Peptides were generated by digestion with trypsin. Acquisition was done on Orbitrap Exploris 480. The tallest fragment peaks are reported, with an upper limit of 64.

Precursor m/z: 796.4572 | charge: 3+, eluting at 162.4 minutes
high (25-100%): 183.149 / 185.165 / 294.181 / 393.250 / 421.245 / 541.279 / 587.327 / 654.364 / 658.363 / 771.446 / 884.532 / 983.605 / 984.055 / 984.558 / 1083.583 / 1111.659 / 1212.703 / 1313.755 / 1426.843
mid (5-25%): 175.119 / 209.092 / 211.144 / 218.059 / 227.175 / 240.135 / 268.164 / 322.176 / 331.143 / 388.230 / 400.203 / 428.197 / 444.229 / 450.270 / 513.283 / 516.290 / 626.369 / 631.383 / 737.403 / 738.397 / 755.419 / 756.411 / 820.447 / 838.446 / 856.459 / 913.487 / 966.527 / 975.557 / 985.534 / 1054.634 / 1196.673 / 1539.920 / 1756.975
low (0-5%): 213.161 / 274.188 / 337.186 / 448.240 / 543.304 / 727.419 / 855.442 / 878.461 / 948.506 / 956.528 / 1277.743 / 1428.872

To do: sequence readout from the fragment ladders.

Precursor (3+) at m/z 796.4572: neutral mass 2386.350 Da.

y fragments, read from the C-terminus, starting with one water and one proton (19.018):
y1 175.119: +156.101 = R
y2 274.188: +99.069 = V
y3 388.230: +114.042 = N
y4 516.290: +128.060 = Q
y5 587.327: +71.037 = A
y6 658.363: +71.036 = A
y7 771.446: +113.083 = L/I
y8 884.532: +113.086 = L/I
y9 983.605: +99.073 = V
y10 1054.634: +71.029 = A
y11 1111.659: +57.025 = G
y12 1212.703: +101.044 = T
y13 1313.755: +101.052 = T
y14 1426.843: +113.088 = L/I
y15 1539.920: +113.077 = L/I
y17 1756.975: +217.055 = a gap (could be C(+57.02) + G, in either order)
MH+ minus the last y ion: 630.38 = an unread stretch

b ions: N-terminus first, starting mass one proton (1.007):
b2 209.092: +208.085 = a gap (could be A + H, in either order)
b3 322.176: +113.084 = L/I
b4 421.245: +99.069 = V
b6 631.383: +210.138 = a gap (could be L/I + P, in either order)

From these steps alone: [208.085 Da]LV[210.138 Da][217.055 Da]LLTTGAVLLAAQNVR. Each L may be isoleucine.

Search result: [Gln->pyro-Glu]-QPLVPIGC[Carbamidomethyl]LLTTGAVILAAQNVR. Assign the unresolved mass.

The gap of 208.085 is [Gln->pyro-Glu]-QP, calculated 208.085.
The gap of 210.138 is PI, calculated 210.137.
The gap of 217.055 is GC[Carbamidomethyl], calculated 217.052.
The peptide's calculated mass is 2386.341 Da.

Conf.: 0.99
Labelled peaks: {"175.12": "y(1)", "183.15": "internal PL-CO", "185.17": "internal LV-CO", "209.09": "b(2)", "211.14": "internal PL", "213.16": "internal LV", "218.06": "internal GC[Carbamidomethyl]", "227.18": "internal LL", "268.16": "internal PIG", "274.19": "y(2)", "294.18": "a(3)", "322.18": "b(3)", "331.14": "internal IGC[Carbamidomethyl]", "388.23": "y(3)", "393.25": "a(4)", "421.25": "b(4)", "428.20": "internal PIGC[Carbamidomethyl]", "444.23": "internal IGC[Carbamidomethyl]L", "516.29": "y(4)", "541.28": "internal PIGC[Carbamidomethyl]L", "587.33": "y(5)", "631.38": "b(6)", "654.36": "internal PIGC[Carbamidomethyl]LL", "658.36": "y(6)", "771.45": "y(7)", "884.53": "y(8)", "983.61": "y(9)", "984.06": "y(19)++", "984.56": "y(19)++ isotope", "1054.63": "y(10)", "1111.66": "y(11)", "1212.70": "y(12)", "1313.76": "y(13)", "1426.84": "y(14)", "1539.92": "y(15)", "1756.98": "y(17)"}